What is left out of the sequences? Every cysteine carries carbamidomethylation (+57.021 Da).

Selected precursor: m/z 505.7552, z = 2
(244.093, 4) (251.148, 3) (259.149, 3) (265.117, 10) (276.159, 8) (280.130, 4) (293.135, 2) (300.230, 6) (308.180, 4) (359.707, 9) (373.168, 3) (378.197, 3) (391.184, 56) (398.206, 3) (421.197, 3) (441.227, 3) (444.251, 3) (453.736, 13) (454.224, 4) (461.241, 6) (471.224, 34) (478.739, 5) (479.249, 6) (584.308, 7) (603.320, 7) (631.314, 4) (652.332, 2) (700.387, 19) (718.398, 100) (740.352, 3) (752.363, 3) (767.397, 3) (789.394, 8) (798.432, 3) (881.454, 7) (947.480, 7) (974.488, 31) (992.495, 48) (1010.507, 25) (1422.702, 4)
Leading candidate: EYK(hib)IDEK [85%]
Formula: C45H71N9O17
Calculated mass: 1009.4968 Da
Precursor error: -0.9 ppm
Share of listed intensity explained: 52%
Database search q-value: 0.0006
From protein: UV excision repair protein RAD23 homolog B (Rad23b, P54728)
Species: Mus musculus
Measured neutral mass: 1009.496 Da
Interpreted peaks:
m/z 276.16: y2
m/z 391.18: y3
m/z 718.40: y5
m/z 359.71: y5++
m/z 881.45: y6
m/z 441.23: y6++
m/z 373.17: y3-H2O
m/z 700.39: y5-H2O
m/z 265.12: a2
m/z 479.25: a3
m/z 1010.51: precursor

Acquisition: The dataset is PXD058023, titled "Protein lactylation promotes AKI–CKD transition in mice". Source organism: Mus musculus. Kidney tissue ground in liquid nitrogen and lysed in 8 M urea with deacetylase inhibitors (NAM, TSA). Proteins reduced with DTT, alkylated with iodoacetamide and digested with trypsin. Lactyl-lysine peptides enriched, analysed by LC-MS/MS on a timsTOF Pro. Sample details: material: kidney. The protein sample was treated with trypsin for digestion. The instrument used was timsTOF Pro. Charge deconvolution was applied to those fragments whose charge was readable.